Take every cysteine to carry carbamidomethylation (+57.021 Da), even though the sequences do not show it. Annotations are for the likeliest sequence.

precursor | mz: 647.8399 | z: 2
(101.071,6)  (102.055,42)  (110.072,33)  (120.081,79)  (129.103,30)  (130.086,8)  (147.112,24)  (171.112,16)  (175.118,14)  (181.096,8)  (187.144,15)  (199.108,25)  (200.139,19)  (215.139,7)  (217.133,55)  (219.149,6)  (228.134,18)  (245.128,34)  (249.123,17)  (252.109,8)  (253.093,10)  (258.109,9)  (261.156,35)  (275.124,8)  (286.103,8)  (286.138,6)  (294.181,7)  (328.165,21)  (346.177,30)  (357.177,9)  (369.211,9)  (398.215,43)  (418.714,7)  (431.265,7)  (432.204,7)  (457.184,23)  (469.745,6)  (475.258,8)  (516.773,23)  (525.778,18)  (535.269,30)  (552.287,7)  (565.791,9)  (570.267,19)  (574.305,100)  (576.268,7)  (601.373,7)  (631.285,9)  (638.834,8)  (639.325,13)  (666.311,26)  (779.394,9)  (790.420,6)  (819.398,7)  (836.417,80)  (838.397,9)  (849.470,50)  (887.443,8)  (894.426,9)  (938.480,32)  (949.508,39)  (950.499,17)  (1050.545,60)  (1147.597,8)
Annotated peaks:
110.072: immonium H
120.081: immonium F
129.103: y1-H2O
130.086: y1-NH3
147.112: y1
171.112: int(LG)
181.096: int(PT-H2O)
187.144: int(TL-CO)
199.108: int(PT)
215.139: int(TL)
217.133: a2
245.128: b2
252.109: int(HN)
261.156: y2
275.124: int(HH)
328.165: b3-H2O
346.177: b3
369.211: int(PTLG)
398.215: y3
418.714: y7²⁺
475.258: y8²⁺
516.773: y9-H2O²⁺
525.778: y9²⁺
535.269: y4
565.791: b10-H2O²⁺
574.305: y10²⁺
638.834: parent-H2O²⁺
639.325: parent-NH3²⁺
666.311: y5
779.394: y6
819.398: y7-NH3
836.417: y7
949.508: y8
1050.545: y9
1147.597: y10
Peptide matches:
1. FPTLGIMHHNK (prob. 0.99)
Modifications: none; Calculated monoisotopic mass: 1293.6652 Da; Matched intensity: 70%; Protein match: Elongation factor 1-gamma (EEF1G, P26641); Protein positions: 115-125; Taxon: Homo sapiens; Neutral mass: 1293.665 Da; Order not shown by the fragments: none

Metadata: Sampled organism(s): Homo sapiens. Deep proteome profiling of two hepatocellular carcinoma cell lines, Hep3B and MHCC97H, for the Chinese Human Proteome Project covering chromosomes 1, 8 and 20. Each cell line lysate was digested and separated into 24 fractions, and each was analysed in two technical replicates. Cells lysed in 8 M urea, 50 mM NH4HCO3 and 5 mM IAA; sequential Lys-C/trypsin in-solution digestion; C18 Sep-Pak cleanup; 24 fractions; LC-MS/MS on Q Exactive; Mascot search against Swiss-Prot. Sample conditions: run type: fraction series; strain: Hep3B; material: cells; health: hepatocellular carcinoma; method: Q Exactive, data-dependent LC-MS/MS; fraction: fraction 16. Fragmentation = HCD.